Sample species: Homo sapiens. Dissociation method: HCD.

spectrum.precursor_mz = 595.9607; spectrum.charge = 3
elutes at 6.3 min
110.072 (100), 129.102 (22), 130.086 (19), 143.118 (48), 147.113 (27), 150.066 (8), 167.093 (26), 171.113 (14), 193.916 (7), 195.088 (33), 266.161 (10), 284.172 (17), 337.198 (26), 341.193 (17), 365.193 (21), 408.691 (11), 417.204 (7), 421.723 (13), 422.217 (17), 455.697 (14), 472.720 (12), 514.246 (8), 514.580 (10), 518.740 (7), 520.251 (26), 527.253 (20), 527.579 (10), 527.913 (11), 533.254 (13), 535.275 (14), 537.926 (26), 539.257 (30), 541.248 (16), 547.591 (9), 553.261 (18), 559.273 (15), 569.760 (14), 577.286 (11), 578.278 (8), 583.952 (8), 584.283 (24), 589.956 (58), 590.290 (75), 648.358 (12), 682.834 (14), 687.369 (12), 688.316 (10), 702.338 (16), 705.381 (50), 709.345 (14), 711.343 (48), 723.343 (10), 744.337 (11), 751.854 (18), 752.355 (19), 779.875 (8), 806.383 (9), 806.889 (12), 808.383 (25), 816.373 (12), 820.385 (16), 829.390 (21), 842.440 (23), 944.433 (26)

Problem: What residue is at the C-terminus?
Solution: Lysine, K.

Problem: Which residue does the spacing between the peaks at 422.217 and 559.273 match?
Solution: The observed gap, 137.056, agrees with the residue mass of histidine (H), 137.059.

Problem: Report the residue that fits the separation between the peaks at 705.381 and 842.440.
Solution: The spacing comes out at 137.059. That corresponds to histidine (H), residue mass 137.059.

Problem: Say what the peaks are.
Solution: 147.113 (y1), 284.172 (y2), 341.193 (y3), 535.275 (y5), 648.358 (y6), 705.381 (y7), 842.440 (y8), 421.723 (y8²⁺), 682.834 (y12²⁺), 711.343 (y13²⁺), 779.875 (y14²⁺), 520.251 (y14³⁺), 808.383 (y15²⁺), 539.257 (y15³⁺), 171.113 (b2), 365.193 (b4), 422.217 (b5), 559.273 (b6), 688.316 (b7), 816.373 (b8), 408.691 (b8²⁺), 944.433 (b9), 472.720 (b9²⁺), 541.248 (b10²⁺), 569.760 (b11²⁺), 723.343 (b14²⁺), 751.854 (b15²⁺), 820.385 (b16²⁺), 129.102 (y1-H2O), 130.086 (y1-NH3), 266.161 (y2-H2O), 702.338 (y13-H2O²⁺), 143.118 (a2), 337.198 (a4), 589.956 (p-H2O³⁺), 590.290 (p-NH3³⁺), 167.093 (int GH-CO), 195.088 (int GH), 110.072 (imm(H)), 752.355 (b15²⁺ M+1)

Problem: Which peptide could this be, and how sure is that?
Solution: GLGHGHEQQHGLGHGHK, 0.99